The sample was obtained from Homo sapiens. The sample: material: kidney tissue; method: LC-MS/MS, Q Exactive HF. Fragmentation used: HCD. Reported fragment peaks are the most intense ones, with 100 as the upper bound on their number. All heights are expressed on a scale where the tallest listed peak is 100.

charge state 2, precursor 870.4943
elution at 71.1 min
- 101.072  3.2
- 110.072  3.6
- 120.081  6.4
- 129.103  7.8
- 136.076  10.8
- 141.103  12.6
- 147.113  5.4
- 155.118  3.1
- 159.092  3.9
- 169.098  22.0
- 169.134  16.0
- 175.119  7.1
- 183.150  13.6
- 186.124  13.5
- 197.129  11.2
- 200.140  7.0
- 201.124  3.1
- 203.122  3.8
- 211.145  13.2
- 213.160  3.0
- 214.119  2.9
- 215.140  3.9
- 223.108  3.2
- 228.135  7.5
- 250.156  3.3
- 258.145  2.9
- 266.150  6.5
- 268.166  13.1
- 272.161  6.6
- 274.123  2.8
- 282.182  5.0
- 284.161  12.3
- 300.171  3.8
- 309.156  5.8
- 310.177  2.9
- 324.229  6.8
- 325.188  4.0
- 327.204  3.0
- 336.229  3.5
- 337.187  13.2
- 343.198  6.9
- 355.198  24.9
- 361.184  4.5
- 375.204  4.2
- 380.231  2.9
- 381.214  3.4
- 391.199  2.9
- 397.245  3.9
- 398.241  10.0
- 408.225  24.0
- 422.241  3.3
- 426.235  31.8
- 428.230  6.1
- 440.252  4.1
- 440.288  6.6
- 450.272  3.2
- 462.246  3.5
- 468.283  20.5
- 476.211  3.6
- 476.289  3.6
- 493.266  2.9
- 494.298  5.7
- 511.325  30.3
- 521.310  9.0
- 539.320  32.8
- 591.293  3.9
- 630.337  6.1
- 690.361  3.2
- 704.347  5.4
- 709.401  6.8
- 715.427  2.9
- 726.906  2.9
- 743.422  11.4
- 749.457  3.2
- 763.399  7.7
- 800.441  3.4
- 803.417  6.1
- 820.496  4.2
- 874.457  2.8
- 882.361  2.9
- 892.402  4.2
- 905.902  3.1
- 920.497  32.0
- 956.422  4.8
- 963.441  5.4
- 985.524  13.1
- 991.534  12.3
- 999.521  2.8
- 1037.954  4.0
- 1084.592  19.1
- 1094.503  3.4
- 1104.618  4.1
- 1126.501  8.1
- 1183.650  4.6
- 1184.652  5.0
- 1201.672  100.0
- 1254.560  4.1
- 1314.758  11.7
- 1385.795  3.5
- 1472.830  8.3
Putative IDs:
  APVSALPLAPNHLGGGAVV: 0.99
Modified residues: none | Formula: C79H130N22O22 | Calculated monoisotopic mass: 1738.9730 Da | Error: +0.6 ppm | Cleavages seen: 10 of 18 | From protein: Syntaxin-5 (STX5, Q13190) | Taxon: Homo sapiens | Precursor neutral mass: 1738.974 Da
Interpreted peaks: 110.072 immonium H; 141.103 a2+; 169.098 b2+; 169.134 internal PV-CO; 183.150 internal LP-CO; 197.129 internal PV; 211.145 internal LP; 228.135 internal LGG; 250.156 b3-H2O+; 258.145 internal VSA; 266.150 internal PVS-H2O; 268.166 b3+; 272.161 internal SAL; 282.182 internal ALP; 284.161 internal PVS; 324.229 internal LPL; 327.204 y4-H2O+; 337.187 b4-H2O+; 355.198 b4+; 398.241 a5+; 408.225 b5-H2O+; 426.235 b5+; 462.246 internal PNHL; 468.283 internal PVSAL; 511.325 a6+; 521.310 b6-H2O+; 539.320 b6+; 630.337 internal PLAPNH; 709.401 y8+; 726.906 b16++; 749.457 b8+; 820.496 b9+; 920.497 y10+; 991.534 y11+; 1104.618 y12+; 1184.652 y13-NH3+; 1201.672 y13+; 1314.758 y14+; 1385.795 y15+; 1472.830 y16+